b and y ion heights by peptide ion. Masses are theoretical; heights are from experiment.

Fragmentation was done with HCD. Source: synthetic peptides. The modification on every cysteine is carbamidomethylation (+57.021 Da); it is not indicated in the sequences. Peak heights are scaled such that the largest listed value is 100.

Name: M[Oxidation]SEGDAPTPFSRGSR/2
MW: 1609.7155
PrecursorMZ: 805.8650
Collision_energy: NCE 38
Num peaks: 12
175.119 9 y1
235.075 4 b2
319.172 6 y3
403.717 7 y7^2+
502.767 11 y9^2+
538.286 100 y10^2+
562.306 2 y5
624.310 11 y12^2+
688.831 5 y13^2+
732.347 9 y14^2+
1004.527 7 y9
1075.564 2 y10

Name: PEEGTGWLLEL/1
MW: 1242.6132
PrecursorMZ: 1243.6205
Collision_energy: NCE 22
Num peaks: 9
356.145 4 b3
514.214 8 b5
571.236 5 b6
757.315 31 b7
870.399 61 b8
888.483 10 y8
983.483 76 b9
1017.525 12 y9
1112.526 100 b10

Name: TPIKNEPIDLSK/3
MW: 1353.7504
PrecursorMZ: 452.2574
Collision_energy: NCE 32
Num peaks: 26
147.113 37 y1
199.108 26 b2
234.145 77 y2
277.668 24 b5^2+
312.192 11 b3
336.700 48 y6^2+
342.190 6 b6^2+
347.229 51 y3
390.716 22 b7^2+
440.287 3 b4
447.258 2 b8^2+
462.256 100 y4
504.772 5 b9^2+
522.290 31 y9^2+
554.330 15 b5
561.314 1 b10^2+
575.340 38 y5
578.832 15 y10^2+
627.359 17 y11^2+
672.393 66 y6
683.372 18 b6
780.425 2 b7
801.435 8 y7
915.478 23 y8
1008.536 2 b9
1043.573 10 y9

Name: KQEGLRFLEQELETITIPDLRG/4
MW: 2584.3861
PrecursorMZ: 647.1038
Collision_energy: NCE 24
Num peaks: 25
279.156 21 y5^2+
335.698 4 y6^2+
345.224 12 y3
386.222 2 y7^2+
442.764 2 y8^2+
453.574 1 b11^3+
460.251 2 y4
491.268 3 b12^3+
534.282 4 b13^3+
557.304 100 y5
567.965 9 b14^3+
605.660 2 b15^3+
615.336 1 b10^2+
639.342 23 b16^3+
670.388 9 y6
679.857 10 b11^2+
736.399 9 b12^2+
771.436 28 y7
800.920 22 b13^2+
851.444 29 b14^2+
884.520 2 y8
907.986 10 b15^2+
958.510 17 b16^2+
1015.052 3 b17^2+
1015.549 4 y17^2+

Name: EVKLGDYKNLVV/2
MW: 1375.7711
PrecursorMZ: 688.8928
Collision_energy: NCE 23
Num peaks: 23
118.086 3 y1
217.155 12 y2
229.118 10 b2
330.239 2 y3
357.213 9 b3
467.256 2 b8^2+
470.297 18 b4
524.277 3 b9^2+
527.319 4 b5
574.837 38 y10^2+
580.819 28 b10^2+
624.372 18 y11^2+
630.353 100 b11^2+
642.346 14 b6
735.440 15 y6
805.409 6 b7
850.467 3 y7
907.488 25 y8
933.504 8 b8
1020.572 24 y9
1047.547 3 b9
1148.667 6 y10
1160.631 9 b10

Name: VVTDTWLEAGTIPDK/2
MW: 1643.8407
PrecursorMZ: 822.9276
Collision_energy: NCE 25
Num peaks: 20
147.113 6 y1
199.144 33 b2
262.140 5 y2
300.192 10 b3
359.193 100 y3
415.219 9 b4
472.277 9 y4
516.266 10 b5
630.346 18 y6
701.383 28 y7
702.346 12 b6
815.430 6 b7
830.425 41 y8
943.509 52 y9
1015.509 7 b9
1129.589 39 y10
1230.636 15 y11
1286.663 5 b12
1345.663 19 y12
1446.711 49 y13

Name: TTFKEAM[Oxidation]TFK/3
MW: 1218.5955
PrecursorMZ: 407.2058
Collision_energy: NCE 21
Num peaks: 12
147.113 6 y1
203.103 19 b2
294.181 3 y2
435.723 13 y7^2+
478.266 2 b4
509.257 100 y8^2+
542.264 3 y4
559.781 44 y9^2+
613.301 4 y5
678.346 2 b6
742.344 17 y6
870.439 3 y7

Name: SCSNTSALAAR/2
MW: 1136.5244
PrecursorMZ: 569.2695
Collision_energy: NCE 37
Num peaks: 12
175.119 25 y1
246.156 11 y2
248.070 38 b2
317.193 21 y3
335.102 4 b3
430.277 18 y4
501.314 29 y5
550.193 1 b5
588.346 58 y6
689.394 40 y7
803.437 36 y8
890.469 100 y9

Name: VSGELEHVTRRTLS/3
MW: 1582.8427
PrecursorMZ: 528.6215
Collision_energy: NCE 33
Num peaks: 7
187.108 6 b2
485.283 6 y8^2+
549.804 4 y9^2+
606.346 11 y10^2+
670.868 4 y11^2+
699.378 57 y12^2+
742.894 100 y13^2+

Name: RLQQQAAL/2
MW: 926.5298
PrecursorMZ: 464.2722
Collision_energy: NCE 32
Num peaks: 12
132.102 53 y1
203.139 40 y2
263.658 47 b4^2+
270.192 24 b2
274.176 2 y3
327.688 51 b5^2+
363.206 30 b6^2+
398.251 56 b3
526.310 61 b4
654.368 99 b5
725.405 100 b6
796.442 51 b7